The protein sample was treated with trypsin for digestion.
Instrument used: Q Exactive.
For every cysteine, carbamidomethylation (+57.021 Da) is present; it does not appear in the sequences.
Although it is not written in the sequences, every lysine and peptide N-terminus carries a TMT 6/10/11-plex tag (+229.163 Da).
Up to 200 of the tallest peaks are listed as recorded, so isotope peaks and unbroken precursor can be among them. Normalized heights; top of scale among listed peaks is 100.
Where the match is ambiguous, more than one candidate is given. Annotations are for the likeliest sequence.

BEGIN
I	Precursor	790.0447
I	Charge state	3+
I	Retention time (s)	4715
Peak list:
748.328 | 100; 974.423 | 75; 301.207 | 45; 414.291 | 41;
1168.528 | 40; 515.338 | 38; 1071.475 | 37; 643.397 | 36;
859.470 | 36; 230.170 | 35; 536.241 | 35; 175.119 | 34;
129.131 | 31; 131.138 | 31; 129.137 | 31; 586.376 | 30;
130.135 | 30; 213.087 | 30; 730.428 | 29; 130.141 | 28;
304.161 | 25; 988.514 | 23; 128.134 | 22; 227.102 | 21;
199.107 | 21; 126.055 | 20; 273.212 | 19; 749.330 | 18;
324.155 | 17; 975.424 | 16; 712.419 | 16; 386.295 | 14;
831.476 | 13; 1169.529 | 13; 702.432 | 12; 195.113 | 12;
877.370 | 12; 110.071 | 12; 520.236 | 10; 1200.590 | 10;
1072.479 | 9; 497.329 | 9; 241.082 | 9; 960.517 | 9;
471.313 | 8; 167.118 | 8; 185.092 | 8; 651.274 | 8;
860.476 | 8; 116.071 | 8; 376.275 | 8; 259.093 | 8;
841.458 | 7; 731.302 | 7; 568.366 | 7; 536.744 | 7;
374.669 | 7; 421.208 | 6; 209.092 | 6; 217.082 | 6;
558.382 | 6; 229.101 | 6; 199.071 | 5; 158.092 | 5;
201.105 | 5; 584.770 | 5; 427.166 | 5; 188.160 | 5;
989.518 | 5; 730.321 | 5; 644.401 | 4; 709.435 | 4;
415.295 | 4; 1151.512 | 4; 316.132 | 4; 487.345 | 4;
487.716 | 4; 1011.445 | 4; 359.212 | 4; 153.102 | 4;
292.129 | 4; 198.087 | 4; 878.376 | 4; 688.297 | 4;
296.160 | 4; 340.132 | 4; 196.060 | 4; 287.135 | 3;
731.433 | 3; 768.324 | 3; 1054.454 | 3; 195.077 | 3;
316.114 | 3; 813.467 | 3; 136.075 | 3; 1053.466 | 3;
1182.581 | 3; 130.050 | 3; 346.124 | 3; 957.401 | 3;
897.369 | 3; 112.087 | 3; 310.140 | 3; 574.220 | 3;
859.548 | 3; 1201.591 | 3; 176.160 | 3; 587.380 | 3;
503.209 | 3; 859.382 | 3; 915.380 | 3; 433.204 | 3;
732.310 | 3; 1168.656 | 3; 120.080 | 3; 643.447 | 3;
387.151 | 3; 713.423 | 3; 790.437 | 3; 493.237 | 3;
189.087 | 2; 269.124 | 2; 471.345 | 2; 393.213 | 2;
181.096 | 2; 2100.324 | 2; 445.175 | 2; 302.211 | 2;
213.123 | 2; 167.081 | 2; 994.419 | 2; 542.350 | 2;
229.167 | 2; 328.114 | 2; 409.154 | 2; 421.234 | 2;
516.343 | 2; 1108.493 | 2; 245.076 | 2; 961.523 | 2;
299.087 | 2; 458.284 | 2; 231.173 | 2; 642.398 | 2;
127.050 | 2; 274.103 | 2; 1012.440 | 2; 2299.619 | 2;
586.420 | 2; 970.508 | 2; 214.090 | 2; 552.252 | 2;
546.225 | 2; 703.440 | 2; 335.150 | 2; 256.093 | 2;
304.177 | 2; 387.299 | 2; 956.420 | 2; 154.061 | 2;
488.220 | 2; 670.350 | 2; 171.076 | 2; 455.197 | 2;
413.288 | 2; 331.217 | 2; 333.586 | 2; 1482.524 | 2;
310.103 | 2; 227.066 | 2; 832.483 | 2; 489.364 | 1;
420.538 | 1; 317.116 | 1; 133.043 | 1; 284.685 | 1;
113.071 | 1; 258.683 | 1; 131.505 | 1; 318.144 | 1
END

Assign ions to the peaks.
y1 175.12; y2 304.16; y3 433.20; y4 520.24; y5 651.27; y6 748.33; y6(2+) 374.67; y7 877.37; y8 974.42; y8(2+) 487.72; y9 1071.48; y9(2+) 536.24; y10 1168.53; y10(2+) 584.77; b1 301.21; b2 414.29; b3 515.34; b4 586.38; b5 643.40; b6 730.43; b7 859.47; b8 988.51; b10 1200.59; y1-NH3 158.09; y2-NH3 287.14; y4-NH3 503.21; y6-H2O 730.32; y6-NH3 731.30; y8-H2O 956.42; y8-NH3 957.40; y9-H2O 1053.47; y9-NH3 1054.45; y10-NH3 1151.51; b3-H2O 497.33; b4-H2O 568.37; b6-H2O 712.42; b7-H2O 841.46; b8-H2O 970.51; b10-H2O 1182.58; a1 273.21; a2 386.30; a3 487.35; a4 558.38; a6 702.43; a7 831.48; a8 960.52; PP-CO internal 167.12; PD-CO internal 185.09; SE-CO internal 189.09; PP internal 195.11; SE-H2O internal 199.07; EP-CO internal 199.11; PM-CO internal 201.11; EP-H2O internal 209.09; PD internal 213.09; SE internal 217.08; EP internal 227.10; PM internal 229.10; EE-H2O internal 241.08; GSE-H2O internal 256.09; EE internal 259.09; GSE internal 274.10; PDP internal 310.14; PMS internal 316.13; PPE internal 324.16; SEE-H2O internal 328.11; SEE internal 346.12; PPPE internal 421.21; EPMS internal 445.18; PEPM internal 455.20; PPEPM internal 552.25; PMSEE internal 574.22; Imm-R-NH3 112.09; whole tag 230.17; reporter 128.13; reporter 129.13; reporter 129.14; reporter 130.14; reporter 130.14; reporter 131.14; PD internal M+1 214.09; whole tag M+1 231.17; b1 M+1 302.21; a2 M+1 387.30; b2 M+1 415.30; y8(2+) M+1 488.22; b3 M+1 516.34; y9(2+) M+1 536.74; b4 M+1 587.38; b5 M+1 644.40; a6 M+1 703.44; b6-H2O M+1 713.42; b6 M+1 731.43; y6-NH3 M+1 732.31; y6 M+1 749.33; a7 M+1 832.48; b7 M+1 860.48; y7 M+1 878.38; a8 M+1 961.52; y8 M+1 975.42; b8 M+1 989.52; y9 M+1 1072.48; y10 M+1 1169.53; b10 M+1 1201.59

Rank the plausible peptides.
AITAGSEEPDPPPEPMSEER
ID confidence: 99%
Next best: none

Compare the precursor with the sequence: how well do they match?
A theoretical m/z of 790.0440 puts the error at +0.8 ppm.

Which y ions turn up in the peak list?
y1, y2, y3, y4, y5, y6, y7, y8, y9 and y10.